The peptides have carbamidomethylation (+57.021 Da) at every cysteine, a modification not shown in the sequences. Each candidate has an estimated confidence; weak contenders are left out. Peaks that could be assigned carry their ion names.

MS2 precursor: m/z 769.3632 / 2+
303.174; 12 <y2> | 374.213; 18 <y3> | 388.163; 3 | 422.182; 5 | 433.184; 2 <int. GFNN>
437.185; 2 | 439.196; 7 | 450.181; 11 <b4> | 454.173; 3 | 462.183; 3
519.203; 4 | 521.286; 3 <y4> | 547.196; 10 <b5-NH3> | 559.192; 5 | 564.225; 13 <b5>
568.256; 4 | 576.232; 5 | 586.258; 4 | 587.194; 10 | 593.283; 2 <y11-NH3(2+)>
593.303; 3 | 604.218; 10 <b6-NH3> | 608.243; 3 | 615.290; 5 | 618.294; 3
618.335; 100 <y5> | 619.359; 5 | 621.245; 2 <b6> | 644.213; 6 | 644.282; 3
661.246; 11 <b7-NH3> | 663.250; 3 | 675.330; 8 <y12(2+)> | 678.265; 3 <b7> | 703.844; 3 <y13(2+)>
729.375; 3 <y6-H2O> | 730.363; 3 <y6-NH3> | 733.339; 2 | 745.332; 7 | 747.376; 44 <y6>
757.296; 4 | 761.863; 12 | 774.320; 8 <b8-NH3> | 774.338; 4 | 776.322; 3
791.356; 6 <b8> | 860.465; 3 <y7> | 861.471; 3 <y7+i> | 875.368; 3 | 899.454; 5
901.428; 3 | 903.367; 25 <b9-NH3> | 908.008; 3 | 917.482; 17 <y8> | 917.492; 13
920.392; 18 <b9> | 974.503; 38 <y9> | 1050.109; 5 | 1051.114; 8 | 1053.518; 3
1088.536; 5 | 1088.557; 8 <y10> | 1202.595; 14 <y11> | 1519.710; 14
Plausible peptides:
1. MGFNNGGLEPFAQR (prob. 99%)
PTMs: none
Monoisotopic mass: 1536.7143 Da
Share of listed intensity explained: 69%
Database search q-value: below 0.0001
Taxon: Caulobacter vibrioides
Neutral mass: 1536.712 Da
Stretches of unproven order: Q13-R14

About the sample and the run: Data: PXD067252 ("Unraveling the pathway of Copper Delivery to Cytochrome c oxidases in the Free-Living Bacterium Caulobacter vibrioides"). Source organism: Caulobacter vibrioides NA1000. The sample: strain: NA1000; material: whole cells. Cleaved with trypsin. Instrument used: timsTOF Pro.